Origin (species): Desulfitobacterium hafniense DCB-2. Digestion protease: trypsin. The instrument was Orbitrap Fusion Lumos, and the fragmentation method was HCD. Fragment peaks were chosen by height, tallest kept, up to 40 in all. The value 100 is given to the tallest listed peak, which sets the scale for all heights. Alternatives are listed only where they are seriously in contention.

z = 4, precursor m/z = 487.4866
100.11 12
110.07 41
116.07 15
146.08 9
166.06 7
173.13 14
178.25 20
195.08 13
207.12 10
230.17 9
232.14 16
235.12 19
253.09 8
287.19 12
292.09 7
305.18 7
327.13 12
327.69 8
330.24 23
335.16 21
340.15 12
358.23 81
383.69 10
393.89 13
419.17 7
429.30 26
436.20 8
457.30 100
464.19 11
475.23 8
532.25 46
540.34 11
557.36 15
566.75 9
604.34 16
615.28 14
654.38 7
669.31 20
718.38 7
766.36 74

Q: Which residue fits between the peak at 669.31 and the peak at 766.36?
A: The two peaks differ by 97.05; this matches proline (P), residue mass 97.05.

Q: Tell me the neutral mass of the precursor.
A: Result 1945.917 Da; calc: (m/z − 1.00728) × 4.

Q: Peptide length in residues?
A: Residue count: 17.

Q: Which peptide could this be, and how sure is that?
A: [TMT6plex]-GAVM[Oxidation]NPNDHPHGGGEGR (99%)

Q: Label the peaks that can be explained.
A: 110.07 [imm. H]; 207.12 [HP-CO internal]; 230.17 [whole tag]; 232.14 [y2+]; 235.12 [HP internal]; 253.09 [DH internal]; 287.19 [b1+]; 327.13 [PND internal]; 330.24 [a2+]; 335.16 [y7++]; 340.15 [y10+++]; 358.23 [b2+]; 383.69 [y8++]; 429.30 [a3+]; 457.30 [b3+]; 464.19 [PNDH internal]; 475.23 [y5+]; 532.25 [y6+]; 540.34 [b4-CH4SO+]; 566.75 [y11++]; 604.34 [b4+]; 615.28 [y12++]; 654.38 [b5-CH4SO+]; 669.31 [y7+]; 718.38 [b5+]; 766.36 [y8+]

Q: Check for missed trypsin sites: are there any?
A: Zero missed sites.